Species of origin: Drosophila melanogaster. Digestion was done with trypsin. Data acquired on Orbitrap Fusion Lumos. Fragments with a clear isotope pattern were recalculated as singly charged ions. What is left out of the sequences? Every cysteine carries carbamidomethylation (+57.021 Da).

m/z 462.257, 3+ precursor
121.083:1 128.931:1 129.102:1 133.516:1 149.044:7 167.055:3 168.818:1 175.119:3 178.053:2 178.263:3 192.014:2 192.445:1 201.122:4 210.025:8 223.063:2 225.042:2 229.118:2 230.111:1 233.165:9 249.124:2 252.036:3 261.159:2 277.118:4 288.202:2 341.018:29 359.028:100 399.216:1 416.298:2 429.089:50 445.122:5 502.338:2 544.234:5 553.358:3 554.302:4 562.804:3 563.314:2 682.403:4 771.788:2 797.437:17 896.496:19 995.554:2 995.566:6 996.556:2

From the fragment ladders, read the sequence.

Precursor m/z = 462.257, charge = 3+, neutral mass = 1383.749 Da.

From a start of water plus a proton (19.018), the y ions read from the C-terminal end:
y1 175.119: +156.101 = R
y2 288.202: +113.083 = L/I
y3 416.298: +128.096 = K
y4 553.358: +137.060 = H
y5 682.403: +129.045 = E
y6 797.437: +115.034 = D
y7 896.496: +99.059 = V
y8 995.566: +99.070 = V
From the last y ion up to MH+: 389.19 = residues left unassigned

So far the sequence reads [gap 389.19]VVDEHKLR, with masses in place of the unread parts. I and L are not distinguished.

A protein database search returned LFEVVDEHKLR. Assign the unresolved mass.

- LFE: calculated 389.195, observed 389.19
Peptide mass: 1383.751 Da (calculated).

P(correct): 99%
Assigned peaks:
ion	m/z
y1	175.119
a2	233.165
b2	261.159
y2	288.202
y6^2	399.216
y3	416.298
y4	553.358
y9-NH3^2	554.302
y9^2	562.804
y5	682.403
y6	797.437
y7	896.496
y8	995.566